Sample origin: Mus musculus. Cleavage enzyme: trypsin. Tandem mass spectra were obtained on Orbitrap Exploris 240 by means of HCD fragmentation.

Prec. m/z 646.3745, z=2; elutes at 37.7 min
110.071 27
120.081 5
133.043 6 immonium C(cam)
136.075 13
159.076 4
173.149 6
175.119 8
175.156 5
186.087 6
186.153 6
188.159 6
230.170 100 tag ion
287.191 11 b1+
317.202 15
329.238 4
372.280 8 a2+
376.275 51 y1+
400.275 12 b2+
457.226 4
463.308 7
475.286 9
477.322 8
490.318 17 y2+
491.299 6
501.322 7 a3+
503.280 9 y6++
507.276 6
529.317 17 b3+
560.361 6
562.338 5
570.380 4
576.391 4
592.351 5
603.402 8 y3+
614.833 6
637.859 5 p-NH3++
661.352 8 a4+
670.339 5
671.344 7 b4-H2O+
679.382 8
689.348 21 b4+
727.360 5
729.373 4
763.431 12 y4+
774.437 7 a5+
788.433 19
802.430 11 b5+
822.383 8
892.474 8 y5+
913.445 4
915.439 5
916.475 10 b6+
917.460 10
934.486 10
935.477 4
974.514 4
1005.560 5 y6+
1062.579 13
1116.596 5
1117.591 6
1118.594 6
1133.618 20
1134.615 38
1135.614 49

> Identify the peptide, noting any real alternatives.
[TMT6plex]-GLEC[Carbamidomethyl]INK[TMT6plex]
Posterior probability: 0.99
Probably co-isolated: [TMT6plex]-GYGYGQGAGTLSTDK[TMT6plex]/3 at m/z 645.01, with y2+ 491.30, b3+ 507.28, y3+ 592.35, b4+ 670.34, y4+ 679.38, b5+ 727.36